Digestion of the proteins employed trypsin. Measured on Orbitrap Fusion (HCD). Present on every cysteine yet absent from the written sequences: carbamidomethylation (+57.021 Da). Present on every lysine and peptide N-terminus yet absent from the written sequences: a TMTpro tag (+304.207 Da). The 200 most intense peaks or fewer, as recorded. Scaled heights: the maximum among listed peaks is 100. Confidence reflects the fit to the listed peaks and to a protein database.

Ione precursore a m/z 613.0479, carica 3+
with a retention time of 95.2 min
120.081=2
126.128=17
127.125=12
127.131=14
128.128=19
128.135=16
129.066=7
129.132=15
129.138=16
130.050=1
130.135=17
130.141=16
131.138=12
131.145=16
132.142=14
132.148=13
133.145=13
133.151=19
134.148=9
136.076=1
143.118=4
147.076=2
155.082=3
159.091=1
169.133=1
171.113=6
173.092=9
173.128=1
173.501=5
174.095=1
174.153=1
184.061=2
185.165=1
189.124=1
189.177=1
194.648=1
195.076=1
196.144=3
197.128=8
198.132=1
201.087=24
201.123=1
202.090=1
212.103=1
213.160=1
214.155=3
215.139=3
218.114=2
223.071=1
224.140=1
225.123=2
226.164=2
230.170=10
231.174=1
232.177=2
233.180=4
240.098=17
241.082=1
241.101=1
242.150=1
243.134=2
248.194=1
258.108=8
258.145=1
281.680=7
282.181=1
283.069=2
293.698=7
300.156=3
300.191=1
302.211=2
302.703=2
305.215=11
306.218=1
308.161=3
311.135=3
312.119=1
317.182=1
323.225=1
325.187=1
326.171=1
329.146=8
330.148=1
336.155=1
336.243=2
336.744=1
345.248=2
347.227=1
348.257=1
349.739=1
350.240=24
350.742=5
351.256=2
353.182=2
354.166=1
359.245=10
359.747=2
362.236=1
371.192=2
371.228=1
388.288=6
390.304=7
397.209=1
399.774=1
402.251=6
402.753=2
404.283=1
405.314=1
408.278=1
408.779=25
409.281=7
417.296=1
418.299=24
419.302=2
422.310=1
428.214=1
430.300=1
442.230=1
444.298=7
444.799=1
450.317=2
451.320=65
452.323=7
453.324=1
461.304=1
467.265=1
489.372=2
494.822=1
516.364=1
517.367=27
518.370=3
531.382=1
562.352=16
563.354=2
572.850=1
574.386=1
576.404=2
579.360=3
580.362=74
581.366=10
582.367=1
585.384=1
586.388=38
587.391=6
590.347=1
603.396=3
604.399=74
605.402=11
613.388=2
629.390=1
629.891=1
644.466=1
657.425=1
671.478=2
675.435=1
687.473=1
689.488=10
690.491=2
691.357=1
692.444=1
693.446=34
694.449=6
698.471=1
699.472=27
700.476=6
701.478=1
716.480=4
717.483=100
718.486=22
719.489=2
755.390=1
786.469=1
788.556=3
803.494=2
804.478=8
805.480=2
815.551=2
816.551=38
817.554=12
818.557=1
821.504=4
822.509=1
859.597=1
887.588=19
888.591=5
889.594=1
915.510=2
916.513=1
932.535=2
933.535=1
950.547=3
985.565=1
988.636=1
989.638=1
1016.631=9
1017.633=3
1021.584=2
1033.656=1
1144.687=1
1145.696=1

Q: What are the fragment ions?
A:
y1+	451.320
y1++	226.164
y2+	580.362
y3+	693.446
y3++	347.227
y4+	821.504
y5+	950.547
y6+	1021.584
b1+	418.299
b2+	517.367
b3+	604.399
b4+	717.483
b5+	816.551
b6+	887.588
b7+	1016.631
b8+	1144.687
y2-H2O+	562.352
y2-H2O++	281.680
y3-H2O+	675.435
y4-H2O+	803.494
y4-NH3+	804.478
y4-H2O++	402.251
y5-H2O+	932.535
y5-NH3++	467.265
b3-H2O+	586.388
b4-H2O+	699.472
a1+	390.304
a2+	489.372
a3+	576.404
a4+	689.488
a5+	788.556
a6+	859.597
a7+	988.636
internal VA-CO	143.118
internal VA	171.113
internal AE-CO	173.092
internal SI-CO	173.128
internal IV-CO	185.165
internal AE	201.087
internal SI	201.123
internal IV	213.160
internal QL-CO	214.155
internal LE-CO	215.139
internal LE-H2O	225.123
internal EQ-H2O	240.098
internal QL	242.150
internal LE	243.134
internal EQ	258.108
internal VSI-H2O	282.181
internal VAE	300.156
internal VSI	300.191
internal AEQ-H2O	311.135
internal AEQ	329.146
internal EQL-H2O	353.182
internal EQL	371.192
internal SIVA	371.228
internal VAEQ	428.214
internal AEQL	442.230
tag ion	305.215
tag reporter	126.128
tag reporter	127.125
tag reporter	127.131
tag reporter	128.128
tag reporter	128.135
tag reporter	129.132
tag reporter	129.138
tag reporter	130.135
tag reporter	130.141
tag reporter	131.138
tag reporter	131.145
tag reporter	132.142
tag reporter	132.148
tag reporter	133.145
tag reporter	133.151
tag reporter	134.148
internal AE-CO M+1	174.095
internal AE M+1	202.090
internal EQ-H2O M+1	241.101
tag ion M+1	306.218
internal AEQ M+1	330.148
y4-H2O++ M+1	402.753
b1+ M+1	419.302
y1+ M+1	452.323
y1+ M+2	453.324
b2+ M+1	518.370
y2-H2O+ M+1	563.354
y2+ M+1	581.366
y2+ M+2	582.367
b3-H2O+ M+1	587.391
b3+ M+1	605.402
a4+ M+1	690.491
y3+ M+1	694.449
b4-H2O+ M+1	700.476
b4-H2O+ M+2	701.478
b4+ M+1	718.486
b4+ M+2	719.489
y4-NH3+ M+1	805.480
b5+ M+1	817.554
b5+ M+2	818.557
y4+ M+1	822.509
b6+ M+1	888.591
b6+ M+2	889.594
y5-H2O+ M+1	933.535
a7+ M+1	989.638
b7+ M+1	1017.633
b8+ M+1	1145.696

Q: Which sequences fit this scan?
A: LVSIVAEQLEK
Estimated confidence: very strong, 99%

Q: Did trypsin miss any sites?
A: Missed sites: 0.

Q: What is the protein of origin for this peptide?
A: UDP-N-acetylglucosamine--peptide N-acetylglucosaminyltransferase 110 kDa subunit (Ogt, P56558), residues 479 to 489.

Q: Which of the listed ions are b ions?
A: b1, b2, b3, b4, b5, b6, b7 and b8.

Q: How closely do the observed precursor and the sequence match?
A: A theoretical m/z of 613.0479 puts the error at +0.1 ppm.